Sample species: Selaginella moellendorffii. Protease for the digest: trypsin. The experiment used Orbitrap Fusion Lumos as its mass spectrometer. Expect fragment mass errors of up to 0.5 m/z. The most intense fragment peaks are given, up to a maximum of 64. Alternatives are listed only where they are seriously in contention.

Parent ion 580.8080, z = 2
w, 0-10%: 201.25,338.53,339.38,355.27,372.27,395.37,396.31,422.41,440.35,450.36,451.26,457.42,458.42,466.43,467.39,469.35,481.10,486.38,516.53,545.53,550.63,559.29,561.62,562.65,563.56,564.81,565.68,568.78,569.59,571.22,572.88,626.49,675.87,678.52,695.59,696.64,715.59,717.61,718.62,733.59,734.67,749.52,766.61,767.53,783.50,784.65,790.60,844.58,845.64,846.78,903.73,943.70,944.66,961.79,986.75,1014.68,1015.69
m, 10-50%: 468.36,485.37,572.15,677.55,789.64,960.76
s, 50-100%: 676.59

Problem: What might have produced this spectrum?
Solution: AEGNLPLAGYR
Reliability: 0.99

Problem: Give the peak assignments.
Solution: 201.25 is b2, 355.27 is b4-NH3, 372.27 is b4, 395.37 is y3, 457.42 is a5, 466.43 is y4, 468.36 is b5-NH3, 469.35 is b5-NH3 M+1, 485.37 is b5, 486.38 is b5 M+1, 572.15 is p-H2O²⁺, 676.59 is y6, 677.55 is y6 M+1, 695.59 is b7, 749.52 is b8-NH3, 766.61 is b8, 767.53 is b8 M+1, 789.64 is y7, 790.60 is y7 M+1, 903.73 is y8, 943.70 is y9-NH3, 944.66 is y9-NH3 M+1, 960.76 is y9, 961.79 is y9 M+1, 986.75 is b10

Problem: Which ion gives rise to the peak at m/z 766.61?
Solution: The ion observed at m/z 766.61 is b8. It represents the first 8 residues (AEGNLPLA), charge 1+.